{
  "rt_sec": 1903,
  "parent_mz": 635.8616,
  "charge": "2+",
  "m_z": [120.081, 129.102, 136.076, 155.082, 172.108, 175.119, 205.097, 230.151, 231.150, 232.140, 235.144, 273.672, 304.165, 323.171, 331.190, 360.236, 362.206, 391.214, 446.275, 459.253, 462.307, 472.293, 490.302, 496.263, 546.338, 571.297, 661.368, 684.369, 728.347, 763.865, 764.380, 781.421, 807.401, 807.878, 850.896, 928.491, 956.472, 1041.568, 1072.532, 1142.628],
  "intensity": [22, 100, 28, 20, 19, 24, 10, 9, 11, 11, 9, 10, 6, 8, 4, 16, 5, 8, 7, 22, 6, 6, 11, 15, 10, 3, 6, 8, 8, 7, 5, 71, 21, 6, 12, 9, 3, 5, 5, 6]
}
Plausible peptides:
1. KTLFPPQPQSK (0.99)
Elemental formula: C59H95N15O16
Precursor error: +0.4 ppm
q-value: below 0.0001
Measured neutral mass: 1269.709 Da
Residues whose order the peaks leave open: P6-Q7, Q9-K11
Fragment ions: Imm-F at 120.081, y1-H2O+ at 129.102, b2+ at 230.151, int. PPQ at 323.171, y3+ at 362.206, y7++ at 391.214, y4+ at 459.253, a4+ at 462.307, b4-H2O+ at 472.293, b4+ at 490.302, y6+ at 684.369, y7+ at 781.421, y8+ at 928.491, y9+ at 1041.568, y10+ at 1142.628

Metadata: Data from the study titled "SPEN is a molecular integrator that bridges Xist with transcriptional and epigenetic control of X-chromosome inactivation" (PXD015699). In terms of species, the sample is from Mus musculus. Recorded for this sample: material: nuclear extract; extract: GFP-trap immunoprecipitate. Digestion was done with trypsin. Fragmentation: HCD; instrument: Q Exactive HF-X.